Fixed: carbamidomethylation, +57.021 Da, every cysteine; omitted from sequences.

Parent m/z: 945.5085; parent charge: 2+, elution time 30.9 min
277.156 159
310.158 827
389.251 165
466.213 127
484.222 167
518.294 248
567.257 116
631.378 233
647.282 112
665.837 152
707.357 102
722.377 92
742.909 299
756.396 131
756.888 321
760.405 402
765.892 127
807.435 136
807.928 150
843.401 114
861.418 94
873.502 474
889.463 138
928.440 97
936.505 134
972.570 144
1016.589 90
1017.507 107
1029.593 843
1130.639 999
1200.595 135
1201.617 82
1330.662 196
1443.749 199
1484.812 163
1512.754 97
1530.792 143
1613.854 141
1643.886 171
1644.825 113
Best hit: IYEK(bio)TGVLEIETIR (90%)
Modifications: biotinylation on K4
Chemical formula: C85H140N20O26S
Share of listed intensity explained: 56%
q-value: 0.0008
Ion assignments:
| m/z | ion |
|---|---|
| 389.25 | y3 |
| 518.29 | y4 |
| 631.38 | y5 |
| 873.50 | y7 |
| 972.57 | y8 |
| 1029.59 | y9 |
| 1130.64 | y10 |
| 1484.81 | y11 |
| 742.91 | y11²⁺ |
| 1613.85 | y12 |
| 807.44 | y12²⁺ |
| 277.16 | b2 |
| 861.42 | b5 |
| 1017.51 | b7 |
| 843.40 | b5-H2O |
| 936.51 | p-H2O²⁺ |
| 466.21 | EK(bio)-H2O internal |
| 484.22 | EK(bio) internal |
| 647.28 | YEK(bio) internal |

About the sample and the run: Species sampled: Myxococcus xanthus. The sample: material: cells; treatment: biotin 100 µM and cephalexin 35 µg/ml; time: 4 h; medium: 1% CTT liquid medium; extract: streptavidin enrichment of biotinylated proteins, on-bead tryptic digest. The proteins were cleaved with trypsin. The mass spectrometer used was Orbitrap Exploris 480, with HCD as the fragmentation method.